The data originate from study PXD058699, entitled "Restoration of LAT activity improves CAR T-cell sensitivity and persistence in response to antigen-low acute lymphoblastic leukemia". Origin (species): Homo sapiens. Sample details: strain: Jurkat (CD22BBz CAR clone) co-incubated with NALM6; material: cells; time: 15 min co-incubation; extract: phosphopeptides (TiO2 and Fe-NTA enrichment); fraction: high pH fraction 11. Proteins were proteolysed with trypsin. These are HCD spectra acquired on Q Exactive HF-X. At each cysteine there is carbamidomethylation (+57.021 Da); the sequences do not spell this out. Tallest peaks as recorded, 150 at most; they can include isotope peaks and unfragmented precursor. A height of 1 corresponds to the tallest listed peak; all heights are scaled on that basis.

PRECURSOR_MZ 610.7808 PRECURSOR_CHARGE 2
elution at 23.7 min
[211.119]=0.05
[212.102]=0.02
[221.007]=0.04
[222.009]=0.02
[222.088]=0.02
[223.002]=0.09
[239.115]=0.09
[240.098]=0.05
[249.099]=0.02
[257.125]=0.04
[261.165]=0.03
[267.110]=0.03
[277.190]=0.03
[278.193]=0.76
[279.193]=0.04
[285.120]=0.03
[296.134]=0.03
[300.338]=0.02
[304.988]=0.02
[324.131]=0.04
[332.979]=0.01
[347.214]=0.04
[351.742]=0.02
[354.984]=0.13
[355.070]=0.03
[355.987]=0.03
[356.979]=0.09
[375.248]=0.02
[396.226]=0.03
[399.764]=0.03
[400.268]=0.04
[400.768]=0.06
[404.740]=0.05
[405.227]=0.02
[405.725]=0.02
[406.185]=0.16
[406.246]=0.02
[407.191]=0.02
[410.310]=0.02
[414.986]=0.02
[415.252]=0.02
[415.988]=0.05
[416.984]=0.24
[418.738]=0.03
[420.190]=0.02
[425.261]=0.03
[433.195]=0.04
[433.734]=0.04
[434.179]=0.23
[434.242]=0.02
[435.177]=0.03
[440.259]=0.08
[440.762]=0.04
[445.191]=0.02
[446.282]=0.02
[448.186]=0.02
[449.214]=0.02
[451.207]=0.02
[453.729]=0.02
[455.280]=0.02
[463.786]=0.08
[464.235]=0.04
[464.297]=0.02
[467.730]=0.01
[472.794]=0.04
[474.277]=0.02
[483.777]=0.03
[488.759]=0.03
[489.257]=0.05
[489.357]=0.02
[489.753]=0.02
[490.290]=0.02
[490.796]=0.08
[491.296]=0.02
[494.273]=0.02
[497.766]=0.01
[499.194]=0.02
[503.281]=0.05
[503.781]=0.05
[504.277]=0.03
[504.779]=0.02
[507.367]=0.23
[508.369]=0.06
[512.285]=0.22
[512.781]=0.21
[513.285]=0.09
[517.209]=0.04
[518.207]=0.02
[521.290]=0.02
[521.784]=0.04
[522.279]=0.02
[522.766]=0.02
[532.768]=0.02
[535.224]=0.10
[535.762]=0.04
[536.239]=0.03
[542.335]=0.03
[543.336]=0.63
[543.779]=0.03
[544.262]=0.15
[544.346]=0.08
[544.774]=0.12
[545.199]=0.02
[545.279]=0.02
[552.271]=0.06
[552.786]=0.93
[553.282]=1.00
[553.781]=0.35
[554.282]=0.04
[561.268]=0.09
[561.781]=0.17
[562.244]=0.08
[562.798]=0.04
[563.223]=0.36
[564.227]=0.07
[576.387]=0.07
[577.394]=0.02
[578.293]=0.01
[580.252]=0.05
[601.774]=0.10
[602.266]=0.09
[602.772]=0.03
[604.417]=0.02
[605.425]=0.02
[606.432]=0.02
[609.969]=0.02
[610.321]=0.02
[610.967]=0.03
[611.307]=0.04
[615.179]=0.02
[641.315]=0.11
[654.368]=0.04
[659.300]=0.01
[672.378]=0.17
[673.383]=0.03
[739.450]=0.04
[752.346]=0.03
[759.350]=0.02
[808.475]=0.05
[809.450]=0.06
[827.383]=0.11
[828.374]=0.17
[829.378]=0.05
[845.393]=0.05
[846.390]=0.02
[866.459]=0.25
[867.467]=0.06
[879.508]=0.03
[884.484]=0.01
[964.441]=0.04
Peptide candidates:
  QQGHEPVS[Phospho]PR[Label:13C(6)] [very high]
PTMs: phosphorylation on S8 and a heavy SILAC label on R10 | Elemental formula: C41[13C]6H76N17O19P | Calculated monoisotopic mass: 1219.5442 Da | Mass error: +2.3 ppm | Matched intensity: 35% | Bond coverage: 6 of 9 | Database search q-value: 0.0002 | From protein: WW domain-containing adapter protein with coiled-coil (WAC, Q9BTA9) | Species: Homo sapiens | Observed mass: 1219.547 Da | Residues the ladder does not order: G3-H4, P9-R10
Assignments: 278.193 (y2) | 445.191 (y3) | 544.262 (y4) | 641.315 (y5) | 964.441 (y8) | 257.125 (b2) | 451.207 (b4) | 580.252 (b5) | 261.165 (y2-NH3) | 347.214 (y3-H3PO4) | 446.282 (y4-H3PO4) | 543.336 (y5-H3PO4) | 672.378 (y6-H3PO4) | 752.346 (y6-H2O) | 405.227 (y7-H3PO4++) | 866.459 (y8-H3PO4) | 433.734 (y8-H3PO4++) | 497.766 (y9-H3PO4++) | 239.115 (b2-H2O) | 240.098 (b2-NH3) | 296.134 (b3-H2O) | 433.195 (b4-H2O) | 434.179 (b4-NH3) | 562.244 (b5-H2O) | 563.223 (b5-NH3) | 659.300 (b6-H2O) | 759.350 (b7-NH3) | 845.393 (b8-H3PO4) | 601.774 (parent-H2O++) | 602.266 (parent-NH3++) | 324.131 (internal GHE) | 279.193 (y2 iso1) | 405.725 (y7-H3PO4++ iso1) | 564.227 (b5-NH3 iso1) | 602.772 (parent-NH3++ iso1) | 673.383 (y6-H3PO4 iso1) | 846.390 (b8-H3PO4 iso1) | 867.467 (y8-H3PO4 iso1)